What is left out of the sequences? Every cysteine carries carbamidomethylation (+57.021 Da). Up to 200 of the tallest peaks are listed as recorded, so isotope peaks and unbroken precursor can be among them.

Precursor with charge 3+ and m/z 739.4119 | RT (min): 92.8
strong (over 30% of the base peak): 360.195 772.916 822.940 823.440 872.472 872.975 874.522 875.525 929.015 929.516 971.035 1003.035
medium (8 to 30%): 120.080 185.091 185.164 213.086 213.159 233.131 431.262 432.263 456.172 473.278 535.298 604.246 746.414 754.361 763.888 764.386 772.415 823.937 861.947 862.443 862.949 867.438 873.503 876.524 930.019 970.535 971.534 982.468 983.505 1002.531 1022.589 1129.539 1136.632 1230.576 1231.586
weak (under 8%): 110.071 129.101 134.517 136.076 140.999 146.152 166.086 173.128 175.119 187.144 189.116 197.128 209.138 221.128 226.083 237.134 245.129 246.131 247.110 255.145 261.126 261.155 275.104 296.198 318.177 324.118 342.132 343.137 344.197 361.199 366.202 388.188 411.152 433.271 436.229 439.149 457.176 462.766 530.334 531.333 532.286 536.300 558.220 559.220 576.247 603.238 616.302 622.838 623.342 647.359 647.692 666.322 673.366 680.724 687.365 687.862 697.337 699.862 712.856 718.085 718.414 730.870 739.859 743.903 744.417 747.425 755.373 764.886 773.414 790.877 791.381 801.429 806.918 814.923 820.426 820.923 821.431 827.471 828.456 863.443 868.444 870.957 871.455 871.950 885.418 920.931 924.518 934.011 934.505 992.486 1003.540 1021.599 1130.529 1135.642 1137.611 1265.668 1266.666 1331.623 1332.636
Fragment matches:
- 175.119: y1 +R
- 532.286: y4 +PYP
- 746.414: y6 +TI
- 622.838: y10(2+)
- 687.365: y11(2+) +E
- 743.903: y12(2+) +I
- 772.415: y13(2+) +G
- 822.940: y14(2+) +T
- 872.472: y15(2+) +V
- 929.015: y16(2+) +L
- 1002.531: y17(2+) +M[Oxidation]
- 213.159: b2 +LV
- 360.195: b3 +M[Oxidation]
- 473.278: b4 +L
- 255.145: y2-NH3
- 970.535: y17-CH4SO(2+)
- 296.198: b3-CH4SO
- 1022.589: b10-CH4SO
- 185.164: a2
- 136.076: imm(Y)
- 361.199: b3 13C
- 623.342: y10(2+) 13C
- 687.862: y11(2+) 13C
- 772.916: y13(2+) 13C
- 773.414: y13(2+) 13C2
- 823.440: y14(2+) 13C
- 823.937: y14(2+) 13C2
- 872.975: y15(2+) 13C
- 929.516: y16(2+) 13C
- 930.019: y16(2+) 13C2
- 971.035: y17-CH4SO(2+) 13C
- 971.534: y17-CH4SO(2+) 13C2
- 1003.035: y17(2+) 13C
- 1003.540: y17(2+) 13C2
Shortlist:
- LVM[Oxidation]LVTGIENIRDTIPYPR, near certain
Chemical formula: C99H166N26O29S
Monoisotopic mass: 2215.2035 Da
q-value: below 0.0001
Taxon: Toxoplasma gondii
Neutral mass: 2215.214 Da
Order not fixed by the main ion series: L1-V2, N10-D13, T14-I15, P16-P18

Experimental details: Taxon: Toxoplasma gondii ME49. Sample conditions: strain: ME49; extract: in-gel tryptic digest. The digesting enzyme was trypsin. The spectra were recorded on Orbitrap Eclipse.